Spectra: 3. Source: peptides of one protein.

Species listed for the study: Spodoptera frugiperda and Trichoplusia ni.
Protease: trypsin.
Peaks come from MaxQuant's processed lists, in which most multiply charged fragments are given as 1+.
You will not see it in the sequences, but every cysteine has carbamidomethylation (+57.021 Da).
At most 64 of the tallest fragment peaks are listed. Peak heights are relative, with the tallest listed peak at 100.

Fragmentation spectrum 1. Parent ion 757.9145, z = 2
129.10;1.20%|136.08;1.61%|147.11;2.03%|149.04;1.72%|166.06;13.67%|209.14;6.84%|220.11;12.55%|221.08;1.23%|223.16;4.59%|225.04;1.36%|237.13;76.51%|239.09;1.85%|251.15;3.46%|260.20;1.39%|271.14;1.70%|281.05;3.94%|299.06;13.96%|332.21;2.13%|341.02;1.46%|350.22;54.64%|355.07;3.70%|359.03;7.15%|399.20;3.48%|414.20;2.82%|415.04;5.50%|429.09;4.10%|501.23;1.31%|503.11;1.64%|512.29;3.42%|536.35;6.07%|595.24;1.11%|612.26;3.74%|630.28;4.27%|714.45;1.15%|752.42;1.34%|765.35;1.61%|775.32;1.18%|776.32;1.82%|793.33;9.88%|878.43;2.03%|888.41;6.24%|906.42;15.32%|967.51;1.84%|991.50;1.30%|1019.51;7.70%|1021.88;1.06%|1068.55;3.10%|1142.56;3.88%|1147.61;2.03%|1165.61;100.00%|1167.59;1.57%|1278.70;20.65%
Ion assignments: y1 +K at 147.11; y2 +I at 260.20; y4 +YI at 536.35; y6 +SE at 752.42; y8 +SQ at 967.51; y9 +T at 1068.55; y10 +P at 1165.61; y11 +I at 1278.70; b2 +VH at 237.13; b3 +I at 350.22; b10 at 1142.56; y1-H2O at 129.10; y10-H2O at 1147.61; b3-H2O at 332.21; a2 at 209.14; internal HI-CO at 223.16; internal HI at 251.15; internal PTSQS at 501.23; imm. Y at 136.08
Top hit: VHIPTSQSEYIIK (very strong, 99%)

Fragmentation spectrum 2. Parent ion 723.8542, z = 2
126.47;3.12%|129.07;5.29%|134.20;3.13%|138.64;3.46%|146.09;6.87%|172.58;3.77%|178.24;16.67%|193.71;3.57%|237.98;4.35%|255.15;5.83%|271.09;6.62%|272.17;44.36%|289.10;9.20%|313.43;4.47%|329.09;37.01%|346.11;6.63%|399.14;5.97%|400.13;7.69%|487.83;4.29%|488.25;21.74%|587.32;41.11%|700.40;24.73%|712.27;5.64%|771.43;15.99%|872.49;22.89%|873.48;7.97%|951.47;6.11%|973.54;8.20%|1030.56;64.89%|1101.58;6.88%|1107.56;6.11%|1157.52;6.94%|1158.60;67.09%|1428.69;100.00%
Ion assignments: y2 +PR at 272.17; y4 +SE at 488.25; y5 +V at 587.32; y6 +I at 700.40; y7 +A at 771.43; y8 +T at 872.49; y9 +T at 973.54; y10 +G at 1030.56; y11 +A at 1101.58; y12 +G at 1158.60; b2 +QC at 289.10; b3 +G at 346.11; y2-NH3 at 255.15; b2-H2O at 271.09; b3-NH3 at 329.09; b4-H2O at 399.14; b4-NH3 at 400.13; b12-H2O at 1157.52; internal GA at 129.07
Top hit: QCGAGTTAIVSEPR (very strong, 99%)

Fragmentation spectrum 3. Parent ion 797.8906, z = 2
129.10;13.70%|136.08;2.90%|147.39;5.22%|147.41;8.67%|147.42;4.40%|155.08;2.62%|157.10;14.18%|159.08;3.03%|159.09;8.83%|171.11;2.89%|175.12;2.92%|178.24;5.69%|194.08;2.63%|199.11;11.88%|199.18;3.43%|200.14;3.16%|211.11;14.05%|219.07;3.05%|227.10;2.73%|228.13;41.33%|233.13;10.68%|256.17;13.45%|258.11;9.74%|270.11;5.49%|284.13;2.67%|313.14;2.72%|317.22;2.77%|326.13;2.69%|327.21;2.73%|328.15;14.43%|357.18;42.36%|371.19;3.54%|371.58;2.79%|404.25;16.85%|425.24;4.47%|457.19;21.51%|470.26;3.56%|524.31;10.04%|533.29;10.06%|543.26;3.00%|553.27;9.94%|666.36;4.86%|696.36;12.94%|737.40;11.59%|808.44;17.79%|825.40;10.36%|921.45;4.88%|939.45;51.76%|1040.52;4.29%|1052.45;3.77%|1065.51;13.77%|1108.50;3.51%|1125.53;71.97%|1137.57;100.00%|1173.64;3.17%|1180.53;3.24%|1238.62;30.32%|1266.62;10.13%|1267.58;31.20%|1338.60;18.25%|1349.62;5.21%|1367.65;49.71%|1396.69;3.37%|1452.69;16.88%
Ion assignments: y3 +GIK at 317.22; y4 +S at 404.25; y5 +E at 533.29; y6 +Y at 696.36; y7 +E at 825.40; y8 +N at 939.45; y9 +W at 1125.53; y10 +I at 1238.62; y11 +E at 1367.65; b2 +VQ at 228.13; b3 +E at 357.18; b4 +I at 470.26; y1-H2O at 129.10; y9-NH3 at 1108.50; y11-H2O at 1349.62; b2-NH3 at 211.11; a2 at 200.14; internal GI at 171.11; internal QE at 258.11; internal QEI at 371.19; internal EIWN at 543.26; imm. Y at 136.08; imm. W at 159.09
Top hit: VQEIWNEYESGIK (very strong, 99%)

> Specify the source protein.
ATP-dependent RNA helicase DHX30-like (LOC113499703, A0A7E5W767, Trichoplusia ni).

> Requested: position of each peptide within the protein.
VQEIWNEYESGIK (215-227), QCGAGTTAIVSEPR (355-368), VHIPTSQSEYIIK (996-1008).

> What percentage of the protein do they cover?
4%, that is 40 of 1071 residues.